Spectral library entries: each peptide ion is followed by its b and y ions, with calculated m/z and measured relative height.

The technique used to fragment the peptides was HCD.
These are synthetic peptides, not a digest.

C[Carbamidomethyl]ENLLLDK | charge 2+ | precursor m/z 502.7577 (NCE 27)
147.113 240 y1
262.140 529 y2
290.081 440 b2
375.224 509 y3
404.123 280 b3
488.308 490 y4
517.208 260 b4
601.392 230 y5
630.292 160 b5
715.435 999 y6
743.376 40 b6
844.477 270 y7
858.403 30 b7

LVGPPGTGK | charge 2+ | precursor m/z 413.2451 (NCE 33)
147.113 20 y1
204.134 30 y2
213.160 140 b2
270.181 20 b3
278.658 70 y6^2+
305.182 70 y3
362.203 50 y4
459.256 400 y5
556.309 320 y6
613.330 999 y7
712.399 110 y8

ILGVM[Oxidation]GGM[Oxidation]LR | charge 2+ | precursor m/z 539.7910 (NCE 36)
175.119 193 y1
227.175 614 b2
284.197 701 b3
288.203 53 y2
348.662 403 y6^2+
383.265 18 b4
398.196 123 y7^2+
483.249 140 y9^2+
492.260 105 y4
549.281 999 y5
696.317 876 y6
795.385 70 y7
852.407 771 y8
965.491 105 y9